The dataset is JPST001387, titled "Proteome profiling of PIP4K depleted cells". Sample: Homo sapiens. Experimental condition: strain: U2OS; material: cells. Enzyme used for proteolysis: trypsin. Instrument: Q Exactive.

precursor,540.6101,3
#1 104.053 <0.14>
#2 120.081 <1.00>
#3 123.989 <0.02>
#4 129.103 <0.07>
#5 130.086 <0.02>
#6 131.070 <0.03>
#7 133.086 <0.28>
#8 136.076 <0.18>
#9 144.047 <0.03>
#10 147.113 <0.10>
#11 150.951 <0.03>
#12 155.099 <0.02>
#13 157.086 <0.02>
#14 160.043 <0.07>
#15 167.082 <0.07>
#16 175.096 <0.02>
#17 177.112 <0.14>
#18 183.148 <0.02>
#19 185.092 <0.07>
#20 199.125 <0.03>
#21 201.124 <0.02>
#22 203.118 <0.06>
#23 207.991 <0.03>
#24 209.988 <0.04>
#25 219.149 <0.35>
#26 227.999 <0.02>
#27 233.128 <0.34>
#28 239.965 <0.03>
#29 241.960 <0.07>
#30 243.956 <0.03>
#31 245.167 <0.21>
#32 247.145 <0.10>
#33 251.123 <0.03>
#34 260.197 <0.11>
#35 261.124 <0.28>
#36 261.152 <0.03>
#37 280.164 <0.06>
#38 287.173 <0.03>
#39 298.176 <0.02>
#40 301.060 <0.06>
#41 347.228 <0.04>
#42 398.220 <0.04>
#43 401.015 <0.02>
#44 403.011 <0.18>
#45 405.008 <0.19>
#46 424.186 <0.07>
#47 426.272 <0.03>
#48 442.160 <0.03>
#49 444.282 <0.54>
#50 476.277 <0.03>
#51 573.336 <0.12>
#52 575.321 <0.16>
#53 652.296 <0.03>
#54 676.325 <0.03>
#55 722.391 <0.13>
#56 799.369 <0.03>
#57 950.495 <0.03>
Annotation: [(147.113, "y1"), (260.197, "y2"), (347.228, "y3"), (444.282, "y4"), (575.321, "y5"), (722.391, "y6"), (950.495, "y8"), (247.145, "b2"), (129.103, "y1-18"), (130.086, "y1-17"), (426.272, "y4-18"), (219.149, "a2"), (167.082, "internal-PS-18"), (185.092, "internal-PS"), (201.124, "internal-SL"), (233.128, "internal-PY-28"), (261.124, "internal-PY"), (280.164, "internal-PSL-18"), (298.176, "internal-PSL"), (424.186, "internal-PYY"), (442.160, "internal-YYD"), (652.296, "internal-PYYDL"), (799.369, "internal-PYYDLF"), (104.053, "Imm-M"), (120.081, "Imm-F"), (136.076, "Imm-Y")]
What it could be: {"FVPYYDLFMPSLK": "fairly confident", "FVPYYDIFMPSLK": "doubtful"}
Elemental formula: C81H114N14O19S; Calculated monoisotopic mass: 1618.8105 Da; Precursor error: -1.3 ppm; Backbone bonds with an ion: 8 of 12; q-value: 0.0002; Residues the ladder does not order: F1-V2, P3-Y5, D6-L7